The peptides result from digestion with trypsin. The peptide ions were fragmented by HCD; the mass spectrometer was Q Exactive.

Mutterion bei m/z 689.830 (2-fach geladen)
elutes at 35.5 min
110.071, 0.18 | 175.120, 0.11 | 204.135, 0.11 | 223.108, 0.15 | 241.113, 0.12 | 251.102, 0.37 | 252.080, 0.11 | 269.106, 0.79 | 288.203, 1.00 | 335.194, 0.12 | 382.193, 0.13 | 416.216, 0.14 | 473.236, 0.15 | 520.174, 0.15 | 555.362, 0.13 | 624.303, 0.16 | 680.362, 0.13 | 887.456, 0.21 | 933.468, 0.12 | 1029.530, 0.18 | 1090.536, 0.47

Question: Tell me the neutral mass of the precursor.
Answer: (m/z − 1.00728) × 2 = 1377.645 Da.

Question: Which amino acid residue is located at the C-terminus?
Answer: K (lysine).

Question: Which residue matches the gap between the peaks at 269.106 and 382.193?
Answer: The spacing of 113.087 matches leucine or isoleucine (L/I), whose residue mass is 113.084.

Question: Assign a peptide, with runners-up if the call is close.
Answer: MHLM(ox)YTLGPDGK
Estimated confidence: 99%

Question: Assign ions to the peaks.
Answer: 204.14 -> y2; 416.22 -> y4; 473.24 -> y5; 624.30 -> y11++; 269.11 -> b2; 382.19 -> b3; 933.47 -> y9-CH4SO; 241.11 -> a2; 110.07 -> imm H

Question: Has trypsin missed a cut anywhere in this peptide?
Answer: None.

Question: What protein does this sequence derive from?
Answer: H/ACA ribonucleoprotein complex subunit NOP10 (NOP10, Q6Q547), residues 1 to 12.

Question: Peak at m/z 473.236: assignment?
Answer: The peak at m/z 473.236 is assigned to y5, which represents the last 5 residues (GPDGK), charge 1+.